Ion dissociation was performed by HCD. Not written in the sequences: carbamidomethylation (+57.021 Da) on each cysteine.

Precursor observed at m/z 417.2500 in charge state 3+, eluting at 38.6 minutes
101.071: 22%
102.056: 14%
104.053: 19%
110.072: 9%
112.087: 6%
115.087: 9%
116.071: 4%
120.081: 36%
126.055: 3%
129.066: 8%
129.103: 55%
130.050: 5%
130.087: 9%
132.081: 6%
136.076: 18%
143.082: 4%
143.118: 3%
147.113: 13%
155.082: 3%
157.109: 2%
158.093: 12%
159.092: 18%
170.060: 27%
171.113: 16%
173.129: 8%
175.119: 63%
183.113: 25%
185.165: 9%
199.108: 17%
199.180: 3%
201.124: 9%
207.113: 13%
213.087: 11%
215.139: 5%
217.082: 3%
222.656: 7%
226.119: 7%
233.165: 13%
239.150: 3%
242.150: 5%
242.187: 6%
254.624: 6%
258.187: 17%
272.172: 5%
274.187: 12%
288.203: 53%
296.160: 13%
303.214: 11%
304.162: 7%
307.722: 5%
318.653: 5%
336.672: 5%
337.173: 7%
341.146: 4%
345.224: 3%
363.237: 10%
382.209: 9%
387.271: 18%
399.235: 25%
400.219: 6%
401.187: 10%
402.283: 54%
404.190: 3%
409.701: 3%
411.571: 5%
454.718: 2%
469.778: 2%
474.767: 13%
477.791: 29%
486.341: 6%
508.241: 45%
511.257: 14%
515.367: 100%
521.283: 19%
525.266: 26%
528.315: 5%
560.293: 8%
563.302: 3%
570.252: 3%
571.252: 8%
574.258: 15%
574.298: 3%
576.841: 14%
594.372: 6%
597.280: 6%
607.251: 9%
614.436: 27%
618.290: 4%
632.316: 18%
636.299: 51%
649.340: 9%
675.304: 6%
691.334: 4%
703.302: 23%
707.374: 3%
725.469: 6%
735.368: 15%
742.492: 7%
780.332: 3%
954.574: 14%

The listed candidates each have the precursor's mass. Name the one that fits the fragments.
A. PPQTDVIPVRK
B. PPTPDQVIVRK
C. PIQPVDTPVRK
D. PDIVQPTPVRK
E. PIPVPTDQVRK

The answer is B. A count of matched b and y ions gives 5 for A, 16 for B, 4 for C, 5 for D and 4 for E.

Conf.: 90%
Fragment matches: 515.37 y4, 129.10 y1-H2O, 402.28 y3, 636.30 b6, 508.24 b5, 477.79 y8++, 614.44 y5, 101.07 immonium Q, 258.19 y4++, 735.37 b7, 576.84 y10++, 954.57 y8, 147.11 y1, 296.16 b3, 303.21 y2, 363.24 y6-NH3++, 130.09 y1-NH3, 742.49 y6, 112.09 immonium R-NH3, 725.47 y6-NH3, 411.57 precursor-NH3+++, 307.72 y5++, 528.32 y9++, 341.15 int(PDQ), 618.29 b6-H2O, 707.37 a7